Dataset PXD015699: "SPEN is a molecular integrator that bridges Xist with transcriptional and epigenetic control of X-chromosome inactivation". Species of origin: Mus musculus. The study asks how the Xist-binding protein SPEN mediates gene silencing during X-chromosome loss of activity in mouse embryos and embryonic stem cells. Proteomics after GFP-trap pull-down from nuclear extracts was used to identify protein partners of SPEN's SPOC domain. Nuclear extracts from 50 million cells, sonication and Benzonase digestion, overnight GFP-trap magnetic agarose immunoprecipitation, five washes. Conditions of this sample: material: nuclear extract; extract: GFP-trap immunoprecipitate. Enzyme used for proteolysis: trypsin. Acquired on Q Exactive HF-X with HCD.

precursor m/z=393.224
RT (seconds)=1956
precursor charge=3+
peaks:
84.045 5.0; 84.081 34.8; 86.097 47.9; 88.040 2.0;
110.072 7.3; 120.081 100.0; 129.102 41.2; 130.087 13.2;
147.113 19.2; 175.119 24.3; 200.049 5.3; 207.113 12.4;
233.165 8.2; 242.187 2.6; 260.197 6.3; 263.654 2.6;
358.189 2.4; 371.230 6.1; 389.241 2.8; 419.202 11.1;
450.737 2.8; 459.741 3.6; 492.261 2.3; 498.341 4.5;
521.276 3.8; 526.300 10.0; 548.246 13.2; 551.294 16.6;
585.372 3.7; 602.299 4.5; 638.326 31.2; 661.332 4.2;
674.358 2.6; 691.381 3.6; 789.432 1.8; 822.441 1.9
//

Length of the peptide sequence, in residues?
The peptide has 9 residues.

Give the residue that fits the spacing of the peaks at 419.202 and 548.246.
The gap is 129.044, which matches glutamate (E), residue mass 129.043.

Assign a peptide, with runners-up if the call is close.
RFDELKELK
Match confidence: 0.99

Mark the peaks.
120.081 -> imm F, 86.097 -> imm L/I, 129.102 -> y1-H2O, 84.081 -> imm K-NH3, 147.113 -> y1, 548.246 -> b4, 130.087 -> y1-NH3, 419.202 -> b3, 260.197 -> y2, 371.230 -> y3-H2O, 84.045 -> imm E-H2O, 661.332 -> b5, 459.741 -> b7 2+, 450.737 -> b7-H2O 2+, 389.241 -> y3, 242.187 -> y2-H2O, 88.040 -> imm D, 789.432 -> b6

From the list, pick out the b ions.
b3, b4, b5, b6 and b7.

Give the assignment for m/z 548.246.
The ion observed at m/z 548.246 is b4. It represents the first 4 residues (RFDE), charge 1+.

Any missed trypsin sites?
Yes, 2; the enzyme did not cut after R1 and K6.